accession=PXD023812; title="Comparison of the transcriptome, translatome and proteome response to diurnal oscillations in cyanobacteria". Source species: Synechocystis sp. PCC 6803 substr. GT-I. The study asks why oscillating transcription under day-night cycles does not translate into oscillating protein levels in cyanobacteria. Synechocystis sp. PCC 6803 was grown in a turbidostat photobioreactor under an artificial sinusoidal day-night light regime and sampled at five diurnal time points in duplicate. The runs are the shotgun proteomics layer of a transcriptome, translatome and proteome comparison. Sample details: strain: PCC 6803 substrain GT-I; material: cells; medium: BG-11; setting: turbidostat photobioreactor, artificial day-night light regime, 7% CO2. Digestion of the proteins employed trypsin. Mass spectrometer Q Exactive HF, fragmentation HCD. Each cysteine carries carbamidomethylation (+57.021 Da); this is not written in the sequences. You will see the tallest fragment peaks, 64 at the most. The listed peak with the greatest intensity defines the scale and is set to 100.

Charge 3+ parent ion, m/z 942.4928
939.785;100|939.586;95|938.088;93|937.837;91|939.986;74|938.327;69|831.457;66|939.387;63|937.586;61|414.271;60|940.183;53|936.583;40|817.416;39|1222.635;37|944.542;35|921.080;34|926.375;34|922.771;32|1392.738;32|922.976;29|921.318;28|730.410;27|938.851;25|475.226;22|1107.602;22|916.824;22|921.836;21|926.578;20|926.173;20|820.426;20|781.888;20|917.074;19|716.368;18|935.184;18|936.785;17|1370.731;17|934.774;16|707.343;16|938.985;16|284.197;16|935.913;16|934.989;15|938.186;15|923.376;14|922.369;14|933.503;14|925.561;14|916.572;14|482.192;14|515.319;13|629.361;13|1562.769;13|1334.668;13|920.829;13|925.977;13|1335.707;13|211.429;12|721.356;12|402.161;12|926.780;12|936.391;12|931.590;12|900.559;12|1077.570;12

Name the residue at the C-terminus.
The residue is lysine (K).

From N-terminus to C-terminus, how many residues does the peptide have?
It contains 26 residues.

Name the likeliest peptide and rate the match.
VALMEYLLSGQEVGLDYLTTNTPGLK - 0.99

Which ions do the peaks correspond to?
284.197 [b3] | 402.161 [int. SGQE] | 414.271 [y4] | 515.319 [y5] | 629.361 [y6] | 707.343 [b6] | 730.410 [y7] | 820.426 [b7] | 831.457 [y8] | 933.503 [b8] | 944.542 [y9] | 1077.570 [b10] | 1107.602 [y10] | 1222.635 [y11] | 1334.668 [b12] | 1335.707 [y12] | 1392.738 [y13]

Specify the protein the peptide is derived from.
Slr0306 protein (slr0306, Q55910), residues 451 to 476.

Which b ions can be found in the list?
b3, b6, b7, b8, b10 and b12.

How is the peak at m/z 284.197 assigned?
m/z 284.197 = b3; the first 3 residues (VAL), charge 1+.